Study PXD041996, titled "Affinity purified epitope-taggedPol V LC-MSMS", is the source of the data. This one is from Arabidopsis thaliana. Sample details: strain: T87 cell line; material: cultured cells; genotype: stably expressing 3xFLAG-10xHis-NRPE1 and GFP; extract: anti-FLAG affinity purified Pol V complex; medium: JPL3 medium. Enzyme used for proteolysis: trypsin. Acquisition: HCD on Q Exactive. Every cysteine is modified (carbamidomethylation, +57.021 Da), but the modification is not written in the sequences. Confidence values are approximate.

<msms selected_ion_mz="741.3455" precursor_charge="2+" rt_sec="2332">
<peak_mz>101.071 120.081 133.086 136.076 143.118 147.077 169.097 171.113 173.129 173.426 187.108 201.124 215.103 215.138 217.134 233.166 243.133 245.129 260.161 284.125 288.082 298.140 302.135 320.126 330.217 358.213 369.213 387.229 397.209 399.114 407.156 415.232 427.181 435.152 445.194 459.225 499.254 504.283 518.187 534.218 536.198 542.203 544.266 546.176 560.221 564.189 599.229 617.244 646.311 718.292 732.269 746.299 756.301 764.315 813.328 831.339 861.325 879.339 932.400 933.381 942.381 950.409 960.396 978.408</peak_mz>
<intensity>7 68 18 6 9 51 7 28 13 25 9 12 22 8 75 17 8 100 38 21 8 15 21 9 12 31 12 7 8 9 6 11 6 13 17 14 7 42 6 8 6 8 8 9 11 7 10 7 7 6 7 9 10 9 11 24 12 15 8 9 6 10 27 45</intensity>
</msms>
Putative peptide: VDSLEDDGFPFIGA
Match probability: 99%
Runners-up: -
Modifications: none | Formula: C67H96N14O24 | Calculated mass: 1480.6722 Da | Error: +2.9 ppm | Bond coverage: 7 of 13 | Cleavage: one end was not made by the enzyme | Residues whose order the peaks leave open: V1-D2, L4-E5, D6-G8, P10-F11, G13-A14
Identified fragments:
120.081,F immonium
147.077,y2
978.408,b9
504.283,y5
260.161,y3
358.213,internal PFI
960.396,b9-H2O
831.339,b8
215.103,b2
284.125,b3-H2O
302.135,b3
445.194,internal DSLE
435.152,internal DDGF
415.232,internal PFIG
813.328,b8-H2O
950.409,a9
756.301,b7-H2O
320.126,internal DGF
187.108,a2
288.082,internal DDG
397.209,b4-H2O
544.266,b5